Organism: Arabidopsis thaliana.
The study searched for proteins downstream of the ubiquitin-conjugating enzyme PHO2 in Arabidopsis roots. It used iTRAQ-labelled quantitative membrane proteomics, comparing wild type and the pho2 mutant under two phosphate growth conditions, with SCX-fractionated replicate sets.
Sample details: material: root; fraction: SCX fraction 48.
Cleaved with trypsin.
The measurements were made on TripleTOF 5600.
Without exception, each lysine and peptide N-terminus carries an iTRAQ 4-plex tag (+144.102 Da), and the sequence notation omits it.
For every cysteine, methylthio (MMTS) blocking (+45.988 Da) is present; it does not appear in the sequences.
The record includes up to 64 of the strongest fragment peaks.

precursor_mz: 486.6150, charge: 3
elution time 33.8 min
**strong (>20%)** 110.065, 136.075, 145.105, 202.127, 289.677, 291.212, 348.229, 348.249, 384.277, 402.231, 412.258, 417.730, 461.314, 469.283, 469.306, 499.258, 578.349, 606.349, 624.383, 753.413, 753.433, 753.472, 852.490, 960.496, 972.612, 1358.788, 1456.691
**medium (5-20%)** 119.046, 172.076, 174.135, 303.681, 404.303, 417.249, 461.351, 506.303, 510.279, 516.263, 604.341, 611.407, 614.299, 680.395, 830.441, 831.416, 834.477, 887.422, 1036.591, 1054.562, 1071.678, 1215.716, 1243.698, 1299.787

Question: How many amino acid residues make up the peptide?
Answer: Peptide length = 11 residues.

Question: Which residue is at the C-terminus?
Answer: Lysine, K.

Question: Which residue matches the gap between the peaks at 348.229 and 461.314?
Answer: Gap of 113.085 observed, consistent with residue mass 113.084 for leucine or isoleucine (L/I).

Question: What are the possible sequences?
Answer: GPLGHVEYLGK
Estimated confidence: almost certain
Other candidates: -

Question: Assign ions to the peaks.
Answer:
- 291.21: y1
- 348.23: y2
- 461.31: y3
- 624.38: y4
- 753.43: y5
- 852.49: y6
- 202.13: b1
- 412.26: b3
- 469.28: b4
- 606.35: b5
- 303.68: b5^2
- 417.73: b7^2
- 499.26: b8^2
- 834.48: y6-H2O
- 174.14: a1
- 384.28: a3
- 578.35: a5
- 136.08: immonium Y

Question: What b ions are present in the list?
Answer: b1, b3, b4, b5, b7 and b8.

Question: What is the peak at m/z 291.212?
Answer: You are looking at y1 at m/z 291.212, which corresponds to the last residue (K), charge 1+.

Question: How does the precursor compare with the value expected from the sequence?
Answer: Calculated m/z: 486.6167; error: -3.4 ppm.

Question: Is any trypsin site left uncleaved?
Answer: Missed cleavages: none.